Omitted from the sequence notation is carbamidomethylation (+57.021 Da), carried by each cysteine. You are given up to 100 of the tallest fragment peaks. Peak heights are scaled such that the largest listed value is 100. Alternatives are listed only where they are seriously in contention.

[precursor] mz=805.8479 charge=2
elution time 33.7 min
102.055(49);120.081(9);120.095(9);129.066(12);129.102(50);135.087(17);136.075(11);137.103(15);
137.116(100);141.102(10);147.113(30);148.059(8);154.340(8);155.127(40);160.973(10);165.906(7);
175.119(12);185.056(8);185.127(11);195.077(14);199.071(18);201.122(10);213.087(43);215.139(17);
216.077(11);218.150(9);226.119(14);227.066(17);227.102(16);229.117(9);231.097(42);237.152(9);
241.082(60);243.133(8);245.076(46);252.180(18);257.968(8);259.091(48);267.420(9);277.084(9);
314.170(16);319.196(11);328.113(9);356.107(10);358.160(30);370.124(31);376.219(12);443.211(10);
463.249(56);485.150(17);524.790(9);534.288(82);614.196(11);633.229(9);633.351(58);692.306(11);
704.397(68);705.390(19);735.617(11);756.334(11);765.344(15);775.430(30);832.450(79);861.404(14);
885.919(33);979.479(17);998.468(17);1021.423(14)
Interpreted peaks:
y1 +K: 147.113
y2 +A: 218.150
y3 +T: 319.196
y4 +G: 376.219
y5 +S: 463.249
y6 +A: 534.288
y7 +V: 633.351
y8 +A: 704.397
y9 +A: 775.430
y10 +G: 832.450
y11 +M(ox): 979.479
b2 +EE: 259.091
y1-H2O: 129.102
y2-NH3: 201.122
b2-H2O: 241.082
b3-H2O: 370.124
b4-H2O: 485.150
b5-H2O: 614.196
a1: 102.055
a2: 231.097
GA internal: 129.066
ED-H2O internal: 227.066
ED internal: 245.076
EM(ox) internal: 277.084
Proposed sequence: EEEDEM(ox)GAAVASGTAK [99%]
Error: +2.2 ppm; Protein's organism: Homo sapiens; Observed mass: 1609.681 Da; Order not shown by the fragments: E3-E5

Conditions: Derived from Homo sapiens. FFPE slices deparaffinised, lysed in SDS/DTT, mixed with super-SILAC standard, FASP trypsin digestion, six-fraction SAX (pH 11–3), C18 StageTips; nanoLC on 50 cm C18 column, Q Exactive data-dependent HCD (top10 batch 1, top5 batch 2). Recorded for this sample: material: formalin-fixed paraffin-embedded tumor tissue; clinical group: diffuse large B-cell lymphoma; mixed: patient tumor and super-SILAC cell line standard; extract: tryptic peptides, strong anion exchange fractionation. Digestion: trypsin. The spectra were recorded with HCD fragmentation.